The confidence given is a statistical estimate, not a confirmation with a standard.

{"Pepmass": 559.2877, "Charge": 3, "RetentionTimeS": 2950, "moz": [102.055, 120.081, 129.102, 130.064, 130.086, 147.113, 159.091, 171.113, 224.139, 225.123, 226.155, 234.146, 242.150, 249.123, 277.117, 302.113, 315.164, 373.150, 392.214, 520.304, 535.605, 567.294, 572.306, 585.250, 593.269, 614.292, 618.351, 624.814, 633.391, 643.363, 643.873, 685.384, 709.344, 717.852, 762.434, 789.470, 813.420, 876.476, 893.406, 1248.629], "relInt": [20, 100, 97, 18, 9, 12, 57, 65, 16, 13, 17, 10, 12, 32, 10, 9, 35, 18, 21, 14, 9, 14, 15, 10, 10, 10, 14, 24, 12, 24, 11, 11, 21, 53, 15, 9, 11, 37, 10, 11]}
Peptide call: [+42.0106]-AKWDAWNELKGTSK
How sure: 0.99
Could also be: none
Chemical formula: C76H114N20O23
Calculated mass: 1674.8366 Da
Mass error: +2.8 ppm
Share of listed intensity explained: 54%
Bonds covered: 11 of 13
Species: Homo sapiens
Measured neutral mass: 1674.841 Da
Order not fixed by the main ion series: A1-K2, G11-T12
Fragment ions:
mz,ion
102.055,immonium E
129.102,y(1)-H2O
130.086,y(1)-NH3
147.113,y(1)
159.091,immonium W
224.139,b(2)-H2O
225.123,b(2)-NH3
234.146,y(2)
242.150,b(2)
373.150,WDA internal
392.214,y(4)
520.304,y(5)
567.294,y(10)(2+)
614.292,b(5)
624.814,y(11)(2+)
633.391,y(6)
709.344,y(12)-NH3(2+)
717.852,y(12)(2+)
762.434,y(7)
876.476,y(8)
1248.629,y(11)

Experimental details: Organism(s): Homo sapiens. enzyme=trypsin. These are HCD spectra.